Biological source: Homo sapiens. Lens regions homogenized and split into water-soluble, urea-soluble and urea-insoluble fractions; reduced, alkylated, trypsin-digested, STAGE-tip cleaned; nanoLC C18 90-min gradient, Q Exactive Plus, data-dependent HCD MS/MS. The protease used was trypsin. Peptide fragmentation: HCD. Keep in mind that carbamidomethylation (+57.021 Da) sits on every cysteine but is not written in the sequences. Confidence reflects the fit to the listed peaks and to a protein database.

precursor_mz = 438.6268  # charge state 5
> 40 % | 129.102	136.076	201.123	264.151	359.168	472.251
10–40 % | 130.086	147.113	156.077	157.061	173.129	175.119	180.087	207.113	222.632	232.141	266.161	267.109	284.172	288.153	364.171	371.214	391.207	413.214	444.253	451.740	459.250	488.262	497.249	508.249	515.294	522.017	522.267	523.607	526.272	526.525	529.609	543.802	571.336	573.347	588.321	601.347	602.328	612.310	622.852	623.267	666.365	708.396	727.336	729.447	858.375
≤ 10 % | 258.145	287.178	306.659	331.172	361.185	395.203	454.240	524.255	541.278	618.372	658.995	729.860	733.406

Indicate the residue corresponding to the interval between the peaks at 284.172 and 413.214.
Subtraction gives 129.042, which matches the residue mass of glutamate (E) (129.043).

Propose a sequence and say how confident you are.
SDRLMSFRPIKMDAQEHK
ID confidence: 99%

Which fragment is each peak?
mz,ion
129.102,y1-H2O+
130.086,y1-NH3+
147.113,y1+
180.087,b3++
207.113,y3++
266.161,y2-H2O+
284.172,y2+
306.659,y5++
331.172,a3+
359.168,b3+
364.171,y6++
391.207,int SFR
395.203,y3-H2O+
413.214,y3+
444.253,a4+
454.240,b4-H2O+
472.251,b4+
488.262,b12+++
497.249,b8++
529.609,y13+++
541.278,y4+
612.310,y5+
666.365,b11++
727.336,y6+
858.375,y7+

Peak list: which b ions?
b3, b4, b8, b11 and b12.